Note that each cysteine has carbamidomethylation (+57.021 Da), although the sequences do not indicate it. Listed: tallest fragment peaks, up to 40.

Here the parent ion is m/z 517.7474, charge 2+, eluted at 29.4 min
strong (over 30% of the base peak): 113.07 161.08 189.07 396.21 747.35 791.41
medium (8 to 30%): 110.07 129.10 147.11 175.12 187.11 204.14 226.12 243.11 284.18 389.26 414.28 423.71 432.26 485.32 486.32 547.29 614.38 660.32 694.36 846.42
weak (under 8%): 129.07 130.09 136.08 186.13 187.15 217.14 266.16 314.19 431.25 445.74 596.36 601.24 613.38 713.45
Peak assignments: 147.11 = y(1) +K, 284.18 = y(2) +H, 431.25 = y(3) +F, 660.32 = y(5) +ND, 747.35 = y(6) +S, 846.42 = y(7) +V, 423.71 = y(7)++, 189.07 = b(2) +GM, 129.10 = y(1)-H2O, 130.09 = y(1)-NH3, 266.16 = y(2)-H2O, 161.08 = a(2), 110.07 = immonium H
Peptide matches:
1) GMVSNDFHK - 99%
Chemical formula: C44H67N13O14S
Monoisotopic mass: 1033.4651 Da
Intensity explained: 34%
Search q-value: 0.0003
Organism: Carnobacterium maltaromaticum
Observed mass: 1033.480 Da
Further peaks fit a co-eluting peptide: GSVPFDKER (2+), giving 175.12 = y(1), 432.26 = y(3), 547.29 = y(4), 694.36 = y(5), 791.41 = y(6)

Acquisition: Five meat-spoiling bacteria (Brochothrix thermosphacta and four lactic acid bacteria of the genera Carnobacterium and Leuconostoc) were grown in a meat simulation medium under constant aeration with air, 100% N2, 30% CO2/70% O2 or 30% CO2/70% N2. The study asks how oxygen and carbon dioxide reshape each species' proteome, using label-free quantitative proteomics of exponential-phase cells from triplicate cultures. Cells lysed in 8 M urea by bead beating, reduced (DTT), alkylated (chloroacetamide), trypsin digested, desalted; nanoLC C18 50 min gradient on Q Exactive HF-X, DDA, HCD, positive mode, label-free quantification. Sample details: material: bacterial cells; medium: meat simulation medium; time: exponential growth phase. Enzyme: trypsin. Fragmentation: HCD; instrument: Q Exactive HF-X.